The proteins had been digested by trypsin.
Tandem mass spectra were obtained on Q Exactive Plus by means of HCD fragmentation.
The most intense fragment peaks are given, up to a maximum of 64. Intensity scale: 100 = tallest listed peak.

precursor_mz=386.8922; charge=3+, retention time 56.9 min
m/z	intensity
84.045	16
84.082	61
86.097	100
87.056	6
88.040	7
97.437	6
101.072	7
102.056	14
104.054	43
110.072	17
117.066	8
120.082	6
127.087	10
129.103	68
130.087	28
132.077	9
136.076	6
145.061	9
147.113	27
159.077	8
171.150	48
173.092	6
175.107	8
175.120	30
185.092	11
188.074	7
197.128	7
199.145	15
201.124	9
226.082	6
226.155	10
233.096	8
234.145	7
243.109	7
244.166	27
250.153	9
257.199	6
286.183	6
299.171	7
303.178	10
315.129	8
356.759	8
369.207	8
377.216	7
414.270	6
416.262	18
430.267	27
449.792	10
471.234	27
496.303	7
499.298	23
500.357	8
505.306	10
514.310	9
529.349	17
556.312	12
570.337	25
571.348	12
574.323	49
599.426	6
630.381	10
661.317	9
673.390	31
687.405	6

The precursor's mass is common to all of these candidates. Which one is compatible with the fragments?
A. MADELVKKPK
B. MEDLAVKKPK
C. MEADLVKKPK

Candidate C: MEADLVKKPK.

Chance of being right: 99%
Fragment annotation: Imm-E-H2O = 84.05, Imm-K-NH3 = 84.08, Imm-L/I = 86.10, Imm-D = 88.04, Imm-E = 102.06, Imm-M = 104.05, y(1)-H2O = 129.10, y(1)-NH3 = 130.09, y(1) = 147.11, y(2)-H2O = 226.16, a(2) = 233.10, y(2) = 244.17, y(6)²⁺ = 356.76, y(7)²⁺ = 414.27, y(8)²⁺ = 449.79, y(4) = 500.36, y(9)-H2O²⁺ = 505.31, y(9)²⁺ = 514.31, y(5) = 599.43